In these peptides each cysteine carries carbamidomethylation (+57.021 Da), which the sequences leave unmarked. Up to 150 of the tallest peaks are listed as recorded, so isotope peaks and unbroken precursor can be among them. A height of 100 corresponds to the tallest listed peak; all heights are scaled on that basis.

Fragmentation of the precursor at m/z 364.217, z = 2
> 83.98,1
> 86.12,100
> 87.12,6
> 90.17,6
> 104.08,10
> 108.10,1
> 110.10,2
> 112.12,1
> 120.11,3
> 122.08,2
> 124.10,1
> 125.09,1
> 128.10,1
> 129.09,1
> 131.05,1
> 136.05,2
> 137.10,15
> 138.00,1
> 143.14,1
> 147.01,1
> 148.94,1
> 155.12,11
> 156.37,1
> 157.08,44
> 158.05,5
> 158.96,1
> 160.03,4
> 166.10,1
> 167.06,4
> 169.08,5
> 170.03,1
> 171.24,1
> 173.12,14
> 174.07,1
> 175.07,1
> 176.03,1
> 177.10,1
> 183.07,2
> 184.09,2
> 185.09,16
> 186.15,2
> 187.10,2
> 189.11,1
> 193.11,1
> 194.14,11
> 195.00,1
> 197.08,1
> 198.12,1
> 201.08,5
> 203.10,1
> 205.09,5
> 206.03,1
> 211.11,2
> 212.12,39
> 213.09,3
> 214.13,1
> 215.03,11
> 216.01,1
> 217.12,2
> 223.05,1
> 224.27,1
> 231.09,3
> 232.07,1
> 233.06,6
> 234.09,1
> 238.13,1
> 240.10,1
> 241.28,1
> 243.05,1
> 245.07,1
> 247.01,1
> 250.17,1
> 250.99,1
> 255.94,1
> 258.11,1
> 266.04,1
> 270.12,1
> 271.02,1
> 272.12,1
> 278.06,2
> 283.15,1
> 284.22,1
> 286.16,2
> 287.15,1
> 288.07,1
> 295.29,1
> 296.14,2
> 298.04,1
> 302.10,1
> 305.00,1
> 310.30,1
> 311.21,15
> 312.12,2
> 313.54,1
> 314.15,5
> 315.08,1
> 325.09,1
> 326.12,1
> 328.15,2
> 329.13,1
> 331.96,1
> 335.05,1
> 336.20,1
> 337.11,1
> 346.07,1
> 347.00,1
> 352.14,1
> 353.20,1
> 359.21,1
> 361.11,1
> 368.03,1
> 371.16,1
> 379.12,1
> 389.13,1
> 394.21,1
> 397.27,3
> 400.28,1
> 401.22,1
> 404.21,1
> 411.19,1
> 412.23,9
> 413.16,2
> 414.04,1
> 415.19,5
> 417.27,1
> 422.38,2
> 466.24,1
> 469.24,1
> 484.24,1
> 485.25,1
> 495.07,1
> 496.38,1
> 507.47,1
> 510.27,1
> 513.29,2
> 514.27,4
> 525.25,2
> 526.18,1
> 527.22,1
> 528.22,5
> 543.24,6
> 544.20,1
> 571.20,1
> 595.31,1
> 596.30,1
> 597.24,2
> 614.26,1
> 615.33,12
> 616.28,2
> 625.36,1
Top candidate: ALMTVGK[+8.0142] (prob. 0.99)
Intensity explained: 57%
Bond coverage: 5 of 6
Precursor neutral mass: 726.419 Da
Ion assignments:
| m/z | ion |
|---|---|
| 86.12 | imm. L/I |
| 104.08 | imm. M |
| 137.10 | y1-18 |
| 155.12 | y1 |
| 157.08 | a2 |
| 167.06 | b2-18 |
| 185.09 | b2 |
| 194.14 | y2-18 |
| 212.12 | y2 |
| 311.21 | y3 |
| 412.23 | y4 |
| 413.16 | y4+i |
| 525.25 | y5-18 |
| 526.18 | y5-18+i |
| 543.24 | y5 |
| 544.20 | y5+i |

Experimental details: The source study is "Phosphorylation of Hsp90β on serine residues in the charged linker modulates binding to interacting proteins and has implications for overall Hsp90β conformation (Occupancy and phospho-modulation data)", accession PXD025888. The sample under study is from Homo sapiens. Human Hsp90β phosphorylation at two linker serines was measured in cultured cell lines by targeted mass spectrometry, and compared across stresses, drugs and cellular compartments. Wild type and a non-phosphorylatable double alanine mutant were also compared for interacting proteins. The peptides were measured on Orbitrap Fusion. Expect fragment mass errors of up to 0.5 m/z.